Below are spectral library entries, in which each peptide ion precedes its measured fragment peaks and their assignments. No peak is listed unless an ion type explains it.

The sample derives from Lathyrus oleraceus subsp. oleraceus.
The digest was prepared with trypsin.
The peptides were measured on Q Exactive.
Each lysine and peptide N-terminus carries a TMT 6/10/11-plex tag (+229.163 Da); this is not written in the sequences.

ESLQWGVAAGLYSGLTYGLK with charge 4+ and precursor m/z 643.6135
BEGIN PEAKS
136.076 Th / 1000 (Imm-Y)
143.118 Th / 103 (VA-28 internal)
159.092 Th / 542 (Imm-W)
171.113 Th / 57 (VA internal)
200.103 Th / 67 (AAG internal)
221.092 Th / 77 (YG internal)
230.170 Th / 470 (cleaved tag)
244.108 Th / 57 (WG internal)
331.218 Th / 52 (a1)
359.213 Th / 123 (b1)
376.276 Th / 685 (y1)
418.250 Th / 57 (a2)
428.233 Th / 52 (b2-18)
446.245 Th / 354 (b2)
489.360 Th / 211 (y2)
531.333 Th / 191 (a3)
546.382 Th / 662 (y3)
559.329 Th / 495 (b3)
659.392 Th / 168 (a4)
687.388 Th / 915 (b4)
709.445 Th / 349 (y4)
810.490 Th / 141 (y5)
845.471 Th / 67 (a5)
873.463 Th / 138 (b5)
913.463 Th / 50 (b6-17)
930.489 Th / 908 (b6)
1067.625 Th / 52 (y8)
1100.593 Th / 53 (b8)
1228.655 Th / 50 (b10)
END PEAKS
ID confidence: near certain

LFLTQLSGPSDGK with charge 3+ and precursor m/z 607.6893
BEGIN PEAKS
120.081 Th / 667 (Imm-F)
155.082 Th / 83 (GP internal)
157.097 Th / 135 (PS-28 internal)
185.092 Th / 93 (PS internal)
230.170 Th / 1000 (cleaved tag)
242.113 Th / 55 (SGP internal)
315.259 Th / 272 (a1)
343.254 Th / 533 (b1)
376.275 Th / 459 (y1)
433.297 Th / 860 (y2)
462.330 Th / 93 (a2)
490.323 Th / 971 (b2)
530.312 Th / 55 (y3-18)
548.325 Th / 380 (y3)
575.415 Th / 51 (a3)
603.405 Th / 548 (b3)
617.346 Th / 83 (y4-18)
635.356 Th / 580 (y4)
686.444 Th / 421 (b4-18)
704.454 Th / 421 (b4)
732.408 Th / 282 (y5)
789.429 Th / 85 (y6)
804.519 Th / 72 (a5)
814.504 Th / 128 (b5-18)
832.513 Th / 447 (b5)
876.463 Th / 112 (y7)
END PEAKS
ID confidence: near certain